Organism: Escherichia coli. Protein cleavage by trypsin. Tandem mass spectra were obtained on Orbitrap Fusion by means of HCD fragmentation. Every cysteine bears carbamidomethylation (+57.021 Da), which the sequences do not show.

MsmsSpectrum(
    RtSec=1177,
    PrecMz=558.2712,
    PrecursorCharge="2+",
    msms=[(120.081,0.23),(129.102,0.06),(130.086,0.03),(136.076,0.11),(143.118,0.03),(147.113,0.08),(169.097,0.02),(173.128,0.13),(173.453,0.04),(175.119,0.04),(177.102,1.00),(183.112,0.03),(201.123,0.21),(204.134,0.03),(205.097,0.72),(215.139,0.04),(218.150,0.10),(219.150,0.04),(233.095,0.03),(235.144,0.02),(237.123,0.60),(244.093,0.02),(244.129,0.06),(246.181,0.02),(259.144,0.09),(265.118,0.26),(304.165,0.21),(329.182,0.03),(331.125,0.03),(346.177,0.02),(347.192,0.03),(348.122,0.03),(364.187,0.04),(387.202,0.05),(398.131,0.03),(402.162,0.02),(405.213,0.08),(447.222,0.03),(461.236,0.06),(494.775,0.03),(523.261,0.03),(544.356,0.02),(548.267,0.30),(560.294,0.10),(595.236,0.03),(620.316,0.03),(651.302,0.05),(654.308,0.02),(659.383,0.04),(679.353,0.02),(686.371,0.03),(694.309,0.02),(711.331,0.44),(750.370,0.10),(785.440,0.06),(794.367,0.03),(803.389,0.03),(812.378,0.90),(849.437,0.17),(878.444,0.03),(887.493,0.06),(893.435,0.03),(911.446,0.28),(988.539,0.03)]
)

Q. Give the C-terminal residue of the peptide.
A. The residue is lysine (K).

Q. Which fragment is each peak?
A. 147.113 (y1) | 218.150 (y2) | 347.192 (y3) | 461.236 (y4) | 548.267 (y5) | 711.331 (y6) | 812.378 (y7) | 911.446 (y8) | 205.097 (b2) | 304.165 (b3) | 405.213 (b4) | 129.102 (y1-H2O) | 130.086 (y1-NH3) | 201.123 (y2-NH3) | 329.182 (y3-H2O) | 694.309 (y6-NH3) | 794.367 (y7-H2O) | 893.435 (y8-H2O) | 447.222 (y8-H2O(2+)) | 387.202 (b4-H2O) | 177.102 (a2) | 237.123 (internal-TY-CO) | 244.093 (internal-NE) | 265.118 (internal-TY) | 331.125 (internal-SNE) | 346.177 (internal-VTY-H2O) | 364.187 (internal-VTY) | 402.162 (internal-SNEA) | 120.081 (immonium F) | 136.076 (immonium Y)

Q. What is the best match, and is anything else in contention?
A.
1. GFVTYSNEAK (0.99)

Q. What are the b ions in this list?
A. b2, b3 and b4.